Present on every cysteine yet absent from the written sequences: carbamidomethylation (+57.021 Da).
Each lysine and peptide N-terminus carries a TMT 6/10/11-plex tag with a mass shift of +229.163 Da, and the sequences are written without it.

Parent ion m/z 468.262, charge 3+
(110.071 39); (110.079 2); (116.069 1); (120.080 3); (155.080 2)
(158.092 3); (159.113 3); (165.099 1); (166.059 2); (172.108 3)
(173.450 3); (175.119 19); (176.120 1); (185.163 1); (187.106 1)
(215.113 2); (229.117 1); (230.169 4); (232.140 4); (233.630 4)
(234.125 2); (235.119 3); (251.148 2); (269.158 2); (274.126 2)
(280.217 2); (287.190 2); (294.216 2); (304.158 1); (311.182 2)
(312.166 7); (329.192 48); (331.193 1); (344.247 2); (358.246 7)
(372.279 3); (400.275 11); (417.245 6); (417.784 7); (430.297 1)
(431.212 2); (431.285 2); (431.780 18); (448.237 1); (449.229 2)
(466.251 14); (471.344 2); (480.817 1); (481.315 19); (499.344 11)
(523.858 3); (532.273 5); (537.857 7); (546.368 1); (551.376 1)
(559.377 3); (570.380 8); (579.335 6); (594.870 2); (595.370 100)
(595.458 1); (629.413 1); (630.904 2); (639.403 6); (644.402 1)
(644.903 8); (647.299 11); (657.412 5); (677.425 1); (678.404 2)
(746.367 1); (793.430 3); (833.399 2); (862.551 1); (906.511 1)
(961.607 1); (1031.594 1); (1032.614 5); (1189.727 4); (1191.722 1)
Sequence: GLVASVDDLER (confidence 99%)
Modified residues: only the fixed ones; Chemical formula: C57[13C]4H104N15[15N]O21; Calculated monoisotopic mass: 1401.7666 Da; Neutral mass: 1401.764 Da
Assigned peaks:
y1: 175.119
y2: 304.158
y3: 417.245
y4: 532.273
y5: 647.299
y6: 746.367
y7: 833.399
b1: 287.190
b2: 400.275
b3: 499.344
b4: 570.380
b5: 657.412
y1-NH3: 158.092
b5-H2O: 639.403
a2: 372.279
a3: 471.344
cleaved tag: 230.169
y1+i: 176.120
Probably co-isolated: KQFVIDVLHPGR (4+, m/z 467.54): y2 232.140, y3 329.192, y4 466.251, y5 579.335, y6 678.404, y7 793.430, b3 862.551, y8 906.511, b6 1189.727

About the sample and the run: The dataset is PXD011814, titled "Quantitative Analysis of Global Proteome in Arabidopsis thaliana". The sample was taken from Arabidopsis thaliana. The enzyme used for digestion was trypsin. Data were collected with HCD fragmentation on Q Exactive.